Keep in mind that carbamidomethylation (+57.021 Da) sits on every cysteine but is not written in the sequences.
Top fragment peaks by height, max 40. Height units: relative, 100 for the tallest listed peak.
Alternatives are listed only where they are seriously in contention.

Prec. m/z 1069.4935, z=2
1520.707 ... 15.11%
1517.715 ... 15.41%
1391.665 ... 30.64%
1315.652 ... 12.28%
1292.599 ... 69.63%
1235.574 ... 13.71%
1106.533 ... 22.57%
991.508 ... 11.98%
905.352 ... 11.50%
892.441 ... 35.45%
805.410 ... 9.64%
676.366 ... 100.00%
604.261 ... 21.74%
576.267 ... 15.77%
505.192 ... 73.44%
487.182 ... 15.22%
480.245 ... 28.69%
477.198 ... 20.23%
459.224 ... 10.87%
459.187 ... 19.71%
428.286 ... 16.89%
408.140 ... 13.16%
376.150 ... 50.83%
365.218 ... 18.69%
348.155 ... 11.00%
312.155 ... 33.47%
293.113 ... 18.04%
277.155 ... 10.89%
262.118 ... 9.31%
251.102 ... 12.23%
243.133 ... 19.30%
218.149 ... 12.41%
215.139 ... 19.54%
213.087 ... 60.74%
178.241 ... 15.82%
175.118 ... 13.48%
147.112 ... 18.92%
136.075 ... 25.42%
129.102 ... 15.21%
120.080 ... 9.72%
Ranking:
#1 IEPDYEVGEDVSEPVDFAK, probability 99%
Chemical formula: C95H140N20O36
Calculated mass: 2136.9739 Da
Precursor mass error: -0.7 ppm
Bond coverage: 14 of 18
Order taken from the database: I1-E2, P3-Y5, P14-V15
Annotation:
120.080  imm F
129.102  y1-H2O
136.075  imm Y
147.112  y1
213.087  PD internal
215.139  a2
218.149  y2
243.133  b2
293.113  YE internal
312.155  PVD internal
365.218  y3
376.150  PDY internal
408.140  DYE internal
459.224  PVDF internal
480.245  y4
505.192  EPDY internal
604.261  PDYEV internal
676.366  y6
805.410  y7
892.441  y8
991.508  y9
1106.533  y10
1235.574  y11
1292.599  y12
1391.665  y13
1520.707  y14

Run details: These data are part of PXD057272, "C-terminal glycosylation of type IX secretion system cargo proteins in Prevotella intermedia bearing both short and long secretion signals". Origin (species): Prevotella intermedia ATCC 25611 = DSM 20706. Sample details: strain: ATCC 25611; medium: brain-heart infusion and tryptic soy broth with hemin, vitamin K and cysteine; time: 24 h growth. Digestion of the proteins employed trypsin. Measurements were performed with Orbitrap Fusion Lumos as the instrument.